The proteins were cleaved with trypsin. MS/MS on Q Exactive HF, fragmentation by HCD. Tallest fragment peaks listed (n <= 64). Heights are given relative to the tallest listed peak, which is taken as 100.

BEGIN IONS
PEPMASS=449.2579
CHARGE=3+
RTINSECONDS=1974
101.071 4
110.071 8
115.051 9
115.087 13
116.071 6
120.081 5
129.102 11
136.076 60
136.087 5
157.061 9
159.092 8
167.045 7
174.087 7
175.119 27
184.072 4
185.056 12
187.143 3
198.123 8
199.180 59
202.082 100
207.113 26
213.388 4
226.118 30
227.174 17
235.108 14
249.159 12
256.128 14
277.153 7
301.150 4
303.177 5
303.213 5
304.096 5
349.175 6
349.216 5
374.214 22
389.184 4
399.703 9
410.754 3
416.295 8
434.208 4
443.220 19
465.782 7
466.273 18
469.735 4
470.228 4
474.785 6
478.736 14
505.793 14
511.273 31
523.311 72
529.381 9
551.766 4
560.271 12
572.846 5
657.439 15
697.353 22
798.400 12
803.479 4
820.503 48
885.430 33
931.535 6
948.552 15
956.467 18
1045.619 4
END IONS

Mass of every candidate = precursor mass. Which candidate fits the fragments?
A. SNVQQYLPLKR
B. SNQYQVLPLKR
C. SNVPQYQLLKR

Candidate C. In terms of matched b and y ions, the counts are 8 for A, 5 for B and 14 for C.

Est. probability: 0.99
Annotation: 202.082 b2 | 523.311 y8++ | 136.076 immonium Y | 820.503 y6 | 226.118 internal PQ | 175.119 y1 | 466.273 y7-NH3++ | 948.552 y7 | 657.439 y5 | 185.056 b2-NH3 | 529.381 y4 | 416.295 y3 | 198.123 internal PQ-CO | 174.087 a2 | 474.785 y7++ | 931.535 y7-NH3 | 572.846 y9++ | 303.213 y2 | 1045.619 y8 | 803.479 y6-NH3 | 389.184 internal PQY | 301.150 b3 | 184.072 b2-H2O | 101.071 immonium Q | 410.754 y6++
Likely co-fragmented peptide: ILYASTWHAQR, 3+, precursor 449.24. Ions: 227.174 b2 | 303.177 y2 | 374.214 y3 | 511.273 y4 | 697.353 y5 | 798.400 y6 | 885.430 y7 | 956.467 y8